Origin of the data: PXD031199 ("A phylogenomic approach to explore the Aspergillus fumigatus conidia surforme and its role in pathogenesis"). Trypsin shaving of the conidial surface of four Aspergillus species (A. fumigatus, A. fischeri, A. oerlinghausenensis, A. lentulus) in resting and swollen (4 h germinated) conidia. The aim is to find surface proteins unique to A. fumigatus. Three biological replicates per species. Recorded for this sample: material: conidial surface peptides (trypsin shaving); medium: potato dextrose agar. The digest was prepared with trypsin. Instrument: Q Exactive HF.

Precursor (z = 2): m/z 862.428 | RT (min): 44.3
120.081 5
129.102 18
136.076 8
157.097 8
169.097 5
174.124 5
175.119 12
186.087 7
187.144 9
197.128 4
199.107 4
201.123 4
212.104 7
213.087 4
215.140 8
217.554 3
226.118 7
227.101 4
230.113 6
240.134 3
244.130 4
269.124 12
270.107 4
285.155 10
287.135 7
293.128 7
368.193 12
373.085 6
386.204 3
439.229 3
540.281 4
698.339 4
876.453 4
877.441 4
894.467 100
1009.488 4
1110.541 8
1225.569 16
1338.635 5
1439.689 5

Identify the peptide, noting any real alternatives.
VGQTIDTDPGSLTYTR
Probability correct: 99%

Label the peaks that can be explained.
* 894.467 = y8
* 129.102 = a2
* 1225.569 = y11
* 175.119 = y1
* 368.193 = b4-H2O
* 269.124 = internal GQT-H2O
* 285.155 = b3
* 187.144 = internal TI-CO
* 136.076 = immonium Y
* 1110.541 = y10
* 215.140 = internal TI
* 157.097 = b2
* 287.135 = internal GQT
* 212.104 = internal QT-H2O
* 186.087 = internal GQ
* 230.113 = internal QT
* 1439.689 = y13
* 698.339 = b7-NH3
* 213.087 = internal DP
* 540.281 = y4
* 270.107 = internal DPG
* 876.453 = y8-H2O
* 877.441 = y8-NH3
* 1009.488 = y9
* 197.128 = internal TI-H2O
* 201.123 = internal SL
* 439.229 = y3
* 386.204 = b4